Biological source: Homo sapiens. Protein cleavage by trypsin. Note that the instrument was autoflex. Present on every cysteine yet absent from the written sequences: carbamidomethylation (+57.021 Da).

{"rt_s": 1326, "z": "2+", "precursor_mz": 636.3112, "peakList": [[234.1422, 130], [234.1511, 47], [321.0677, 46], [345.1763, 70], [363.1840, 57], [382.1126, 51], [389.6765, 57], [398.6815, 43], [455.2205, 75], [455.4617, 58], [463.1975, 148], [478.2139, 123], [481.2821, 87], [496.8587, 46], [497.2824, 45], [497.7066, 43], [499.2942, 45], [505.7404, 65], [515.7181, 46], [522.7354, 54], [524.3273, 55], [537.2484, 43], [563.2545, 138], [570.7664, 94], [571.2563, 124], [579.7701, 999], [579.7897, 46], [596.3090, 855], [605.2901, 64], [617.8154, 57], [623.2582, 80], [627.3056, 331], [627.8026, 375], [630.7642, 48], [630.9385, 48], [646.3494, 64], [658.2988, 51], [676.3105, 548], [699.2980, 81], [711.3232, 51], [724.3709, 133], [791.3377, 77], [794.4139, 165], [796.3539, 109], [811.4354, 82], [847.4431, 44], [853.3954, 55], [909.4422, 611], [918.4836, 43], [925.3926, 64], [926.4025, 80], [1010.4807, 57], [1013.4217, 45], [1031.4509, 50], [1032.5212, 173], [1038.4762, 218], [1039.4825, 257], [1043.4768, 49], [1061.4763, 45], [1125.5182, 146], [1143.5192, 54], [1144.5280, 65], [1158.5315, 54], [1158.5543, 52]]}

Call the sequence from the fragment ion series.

The uncharged mass of the precursor at m/z 636.3112 (2+) is 1270.608 Da.

y series, read from the C-terminus, beginning at water plus a proton (19.018):
y2 234.1422: +215.1244 = a gap that could be K + S
y3 363.1840: +129.0418 = E
y4 478.2139: +115.0299 = D
y6 676.3105: +198.0966 = a gap that could be P + T
y7 791.3377: +115.0272 = D
y9 1061.4763: +270.1386 = a gap that could be N + R
y10 1158.5315: +97.0552 = P
What remains between the final y ion and the whole peptide (MH+)? 113.08 = L/I

Starting from a proton (1.007), the b series reads from the N-terminus:
b? 481.2821: +480.2748 = an open gap
b? 596.3090: +115.0269 = D
b? 794.4139: +198.1049 = a gap that could be P + T
b? 909.4422: +115.0283 = D
b? 1038.4762: +129.0340 = E
b? 1125.5182: +87.0420 = S
Delta mass, final b ion to full peptide (MH+ minus water): 128.09 = K

Partial sequence: LP{270.1386}D{198.1049}DESK. L stands for leucine or isoleucine, which have the same mass.

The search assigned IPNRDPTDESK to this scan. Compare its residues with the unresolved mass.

270.1386 Da is NR, whose residues add up to 270.144.
198.1049 Da is PT, whose residues add up to 198.100.
Total: 1270.615 Da calculated, 1270.608 Da from the precursor.

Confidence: 99%
Interpreted peaks: 234.1422 y2+; 363.1840 y3+; 478.2139 y4+; 676.3105 y6+; 791.3377 y7+; 1061.4763 y9+; 1158.5315 y10+; 579.7701 y10++; 481.2821 b4+; 596.3090 b5+; 794.4139 b7+; 909.4422 b8+; 455.2205 b8++; 1038.4762 b9+; 1125.5182 b10+; 563.2545 b10++; 345.1763 y3-H2O+; 658.2988 y6-H2O+; 1043.4768 y9-H2O+; 522.7354 y9-NH3++; 570.7664 y10-H2O++; 571.2563 y10-NH3++; 1010.4807 a9+; 627.3056 prec-H2O++; 627.8026 prec-NH3++; 1039.4825 b9+ iso1